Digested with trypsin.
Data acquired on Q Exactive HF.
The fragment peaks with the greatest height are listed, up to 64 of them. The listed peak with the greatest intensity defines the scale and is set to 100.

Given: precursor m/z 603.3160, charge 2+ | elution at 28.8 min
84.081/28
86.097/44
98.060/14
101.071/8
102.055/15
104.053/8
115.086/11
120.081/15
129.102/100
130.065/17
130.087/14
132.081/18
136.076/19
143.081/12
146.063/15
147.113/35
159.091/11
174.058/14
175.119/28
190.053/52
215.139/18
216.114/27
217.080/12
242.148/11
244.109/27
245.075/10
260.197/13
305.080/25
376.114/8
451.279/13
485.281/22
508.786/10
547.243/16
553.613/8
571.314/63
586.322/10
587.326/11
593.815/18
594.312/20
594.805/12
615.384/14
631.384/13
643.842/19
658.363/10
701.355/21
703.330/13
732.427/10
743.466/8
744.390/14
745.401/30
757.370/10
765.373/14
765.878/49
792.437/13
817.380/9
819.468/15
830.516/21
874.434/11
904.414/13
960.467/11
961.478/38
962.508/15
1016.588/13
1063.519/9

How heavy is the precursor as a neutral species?
Subtract 1.00728 from the m/z and multiply the result by 2: 1204.617 Da.

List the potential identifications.
(ac)-M(ox)DASKLNQLK
Conf.: firm
Runners-up: none found

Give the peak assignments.
y1-H2O at 129.102 | p-CH4SO++ at 571.314 | b1 at 190.053 | immonium L/I at 86.097 | y1 at 147.113 | immonium K-NH3 at 84.081 | b2 at 305.080 | y4-NH3 at 485.281 | y7 at 830.516 | p-H2O++ at 594.312 | y1-NH3 at 130.087 | y5 at 615.384 | y2 at 260.197 | y9 at 1016.588 | y8++ at 451.279 | p-NH3++ at 594.805 | y9++ at 508.786 | immonium M at 104.053 | y6 at 743.466 | immonium Q at 101.071 | b3 at 376.114

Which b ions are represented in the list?
b1, b2 and b3.

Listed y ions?
y1, y2, y5, y6, y7, y8 and y9.

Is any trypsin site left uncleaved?
Total missed: 1 (after K5).